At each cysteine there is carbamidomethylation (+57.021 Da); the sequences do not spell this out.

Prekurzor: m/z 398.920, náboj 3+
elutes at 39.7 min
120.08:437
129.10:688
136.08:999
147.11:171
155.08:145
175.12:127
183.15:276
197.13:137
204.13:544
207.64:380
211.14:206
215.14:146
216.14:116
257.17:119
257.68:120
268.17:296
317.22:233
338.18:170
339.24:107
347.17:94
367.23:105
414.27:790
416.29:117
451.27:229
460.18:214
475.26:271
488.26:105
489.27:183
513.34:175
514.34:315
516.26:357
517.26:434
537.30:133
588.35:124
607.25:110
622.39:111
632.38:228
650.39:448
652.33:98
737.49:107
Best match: ELSKPLLPLGK - secure, 99%
Modifications: none | Formula: C56H99N13O15 | Cleavages seen: 5 of 10 | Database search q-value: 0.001 | Species: Danio rerio | Measured neutral mass: 1193.738 Da | Residues the ladder does not order: E1-K4, P5-L7
Peak assignments:
120.08:437 (?)
129.10:688 (y1-H2O)
136.08:999 (?)
147.11:171 (y1)
155.08:145 (?)
175.12:127 (?)
183.15:276 (?)
197.13:137 (?)
204.13:544 (y2)
207.64:380 (y4++)
211.14:206 (?)
215.14:146 (a2)
216.14:116 (?)
257.17:119 (?)
257.68:120 (?)
268.17:296 (PLG internal)
317.22:233 (y3)
338.18:170 (?)
339.24:107 (KPL internal)
347.17:94 (?)
367.23:105 (?)
414.27:790 (y4)
416.29:117 (?)
451.27:229 (?)
460.18:214 (?)
475.26:271 (?)
488.26:105 (?)
489.27:183 (?)
513.34:175 (?)
514.34:315 (?)
516.26:357 (?)
517.26:434 (?)
537.30:133 (b5-H2O)
588.35:124 (?)
607.25:110 (?)
622.39:111 (?)
632.38:228 (?)
650.39:448 (b6-H2O)
652.33:98 (?)
737.49:107 (y7)

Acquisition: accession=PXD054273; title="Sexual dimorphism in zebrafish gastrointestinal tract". Species: Danio rerio. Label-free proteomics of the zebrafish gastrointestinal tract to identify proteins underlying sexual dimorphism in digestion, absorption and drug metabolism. Sample conditions: material: gastrointestinal tract. Digest: trypsin. MS2 spectra: HCD, acquired on Q Exactive HF.